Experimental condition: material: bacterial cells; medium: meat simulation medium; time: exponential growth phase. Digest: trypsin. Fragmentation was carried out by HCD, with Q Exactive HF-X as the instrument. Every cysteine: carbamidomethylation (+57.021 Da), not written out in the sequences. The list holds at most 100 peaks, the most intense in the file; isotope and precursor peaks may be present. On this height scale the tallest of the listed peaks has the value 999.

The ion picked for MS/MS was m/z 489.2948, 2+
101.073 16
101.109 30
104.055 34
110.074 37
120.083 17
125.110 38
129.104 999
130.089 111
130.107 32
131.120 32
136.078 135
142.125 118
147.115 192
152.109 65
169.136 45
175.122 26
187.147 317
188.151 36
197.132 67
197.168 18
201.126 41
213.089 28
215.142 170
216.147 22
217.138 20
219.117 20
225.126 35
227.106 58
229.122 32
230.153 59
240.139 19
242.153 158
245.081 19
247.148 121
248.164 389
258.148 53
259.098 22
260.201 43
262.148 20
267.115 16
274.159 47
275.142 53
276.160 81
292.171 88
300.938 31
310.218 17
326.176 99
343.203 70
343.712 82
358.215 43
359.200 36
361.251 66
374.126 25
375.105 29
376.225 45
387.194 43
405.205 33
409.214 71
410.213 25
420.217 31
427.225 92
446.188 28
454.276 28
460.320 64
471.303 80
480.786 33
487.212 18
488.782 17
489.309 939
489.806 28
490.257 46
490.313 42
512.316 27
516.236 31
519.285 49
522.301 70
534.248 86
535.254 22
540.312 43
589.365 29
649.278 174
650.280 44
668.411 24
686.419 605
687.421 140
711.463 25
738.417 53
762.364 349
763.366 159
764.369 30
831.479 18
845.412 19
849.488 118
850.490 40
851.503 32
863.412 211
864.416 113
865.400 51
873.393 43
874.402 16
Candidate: KYPEVTIK [99%]
PTMs: none
Chemical formula: C46H76N10O13
Monoisotopic mass: 976.5593 Da
Cleavages seen: 7 of 7
Source protein: dUTP diphosphatase (dut, A0A1D2K4F2)
Protein positions: 15-22
Protein's organism: Brochothrix thermosphacta
Precursor neutral mass: 976.575 Da
Order taken from the database: none
Interpreted peaks: 147.115 = y1+ | 260.201 = y2+ | 361.251 = y3+ | 460.320 = y4+ | 589.365 = y5+ | 686.419 = y6+ | 343.712 = y6++ | 849.488 = y7+ | 292.171 = b2+ | 831.479 = b7+ | 129.104 = y1-H2O+ | 130.089 = y1-NH3+ | 668.411 = y6-H2O+ | 274.159 = b2-H2O+ | 275.142 = b2-NH3+ | 101.109 = a1+ | 480.786 = p-NH3++ | 326.176 = int(PEV) | 427.225 = int(PEVT) | 540.312 = int(PEVTI) | 136.078 = imm. Y | 130.107 = y1-H2O+ isotope | 687.421 = y6+ isotope | 850.490 = y7+ isotope